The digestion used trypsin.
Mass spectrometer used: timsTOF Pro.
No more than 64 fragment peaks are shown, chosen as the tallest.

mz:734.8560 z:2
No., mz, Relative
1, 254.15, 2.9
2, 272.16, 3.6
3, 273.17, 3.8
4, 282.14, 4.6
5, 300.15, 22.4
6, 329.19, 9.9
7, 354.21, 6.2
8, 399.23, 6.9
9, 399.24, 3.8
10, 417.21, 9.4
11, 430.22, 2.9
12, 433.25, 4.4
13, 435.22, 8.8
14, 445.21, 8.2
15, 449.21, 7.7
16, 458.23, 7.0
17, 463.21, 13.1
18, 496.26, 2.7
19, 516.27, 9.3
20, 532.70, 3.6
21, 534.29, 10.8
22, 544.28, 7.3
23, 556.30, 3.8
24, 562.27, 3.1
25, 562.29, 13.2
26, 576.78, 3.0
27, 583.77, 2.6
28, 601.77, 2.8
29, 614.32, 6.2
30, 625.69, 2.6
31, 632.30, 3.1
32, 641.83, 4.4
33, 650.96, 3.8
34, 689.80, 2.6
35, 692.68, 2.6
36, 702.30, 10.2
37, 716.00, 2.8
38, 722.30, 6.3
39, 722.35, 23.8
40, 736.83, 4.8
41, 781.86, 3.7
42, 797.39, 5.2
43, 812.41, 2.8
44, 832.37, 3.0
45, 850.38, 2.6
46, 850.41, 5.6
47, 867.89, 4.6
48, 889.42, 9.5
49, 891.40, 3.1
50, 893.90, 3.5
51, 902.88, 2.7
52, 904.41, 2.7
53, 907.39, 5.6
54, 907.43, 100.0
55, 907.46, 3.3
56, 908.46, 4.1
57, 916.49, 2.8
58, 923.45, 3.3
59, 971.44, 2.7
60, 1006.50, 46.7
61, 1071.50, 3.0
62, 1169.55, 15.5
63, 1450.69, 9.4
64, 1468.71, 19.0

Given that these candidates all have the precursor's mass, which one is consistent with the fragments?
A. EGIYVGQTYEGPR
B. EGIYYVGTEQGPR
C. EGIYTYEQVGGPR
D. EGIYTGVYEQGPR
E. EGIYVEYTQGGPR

Answer: A
How many b and y ions does each candidate match? 11 for A, 6 for B, 6 for C, 6 for D and 8 for E.

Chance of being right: 99%
Peaks accounted for: a3 at 272.16; b3-18 at 282.14; b3 at 300.15; y3 at 329.19; int(GIYV) at 433.25; a4 at 435.22; b4-18 at 445.21; y4 at 458.23; b4 at 463.21; a5 at 534.29; b5-18 at 544.28; b5 at 562.29; y10-17^2 at 576.78; y11^2 at 641.83; y6 at 722.35; y7 at 850.41; y8-18 at 889.42; y8 at 907.43; y9 at 1006.50; y10 at 1169.55; p at 1468.71